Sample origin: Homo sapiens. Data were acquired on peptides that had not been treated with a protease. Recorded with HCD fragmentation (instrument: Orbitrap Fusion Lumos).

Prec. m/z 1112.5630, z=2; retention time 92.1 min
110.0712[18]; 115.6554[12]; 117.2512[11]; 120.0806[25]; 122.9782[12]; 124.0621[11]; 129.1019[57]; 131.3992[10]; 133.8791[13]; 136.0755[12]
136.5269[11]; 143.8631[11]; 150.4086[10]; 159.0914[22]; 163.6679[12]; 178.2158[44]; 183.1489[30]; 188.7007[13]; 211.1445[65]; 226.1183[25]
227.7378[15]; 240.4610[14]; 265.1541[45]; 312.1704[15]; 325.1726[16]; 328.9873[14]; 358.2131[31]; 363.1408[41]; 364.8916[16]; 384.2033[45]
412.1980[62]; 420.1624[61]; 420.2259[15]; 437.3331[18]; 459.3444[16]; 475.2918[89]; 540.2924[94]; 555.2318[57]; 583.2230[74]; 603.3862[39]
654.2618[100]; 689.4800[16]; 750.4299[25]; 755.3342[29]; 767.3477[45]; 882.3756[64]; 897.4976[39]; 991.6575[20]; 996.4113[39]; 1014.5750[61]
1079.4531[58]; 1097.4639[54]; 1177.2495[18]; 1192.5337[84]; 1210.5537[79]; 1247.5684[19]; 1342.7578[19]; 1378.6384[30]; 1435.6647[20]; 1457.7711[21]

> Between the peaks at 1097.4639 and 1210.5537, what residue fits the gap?
The residue mass of leucine or isoleucine (L/I) is 113.0841, which matches the gap of 113.0898.

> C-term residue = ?
V = valine.

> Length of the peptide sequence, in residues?
It has 20 residues.

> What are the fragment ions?
mz,ion
265.15,y2+ +FV
475.29,y4+ +PL
603.39,y5+ +K
1014.58,y9+
1342.76,y12+ +NTL
1457.77,y13+ +D
363.14,b3+ +[Gln->pyro-Glu]-QNH
420.16,b4+ +G
583.22,b5+ +Y
654.26,b6+ +A
767.35,b7+ +L
882.38,b8+ +D
996.41,b9+ +N
1097.46,b10+ +T
1210.55,b11+ +L
1378.64,b13+ +PA
1435.66,b14+ +G
1079.45,b10-H2O+
1192.53,b11-H2O+
555.23,a5+
183.15,int(LP-CO)
211.14,int(LP)
226.12,int(PAG)
358.21,int(PLF)
412.20,int(PAGW)
540.29,int(PAGWK)
110.07,immonium H
120.08,immonium F
136.08,immonium Y
159.09,immonium W

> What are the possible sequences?
[Gln->pyro-Glu]-QNHGYALDNTLPAGWKPLFV (very high)

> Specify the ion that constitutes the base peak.
The peak at m/z 654.2618 belongs to b6+, i.e. the first 6 residues (QNHGYA), charge 1+.

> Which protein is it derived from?
Carbamoyl-phosphate synthase [ammonia], mitochondrial (CPS1, P31327), residues 335 to 354.

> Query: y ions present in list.
y2, y4, y5, y9, y12 and y13.

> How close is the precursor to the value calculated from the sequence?
The calculated m/z is 1112.5629, so the error is +0.1 ppm.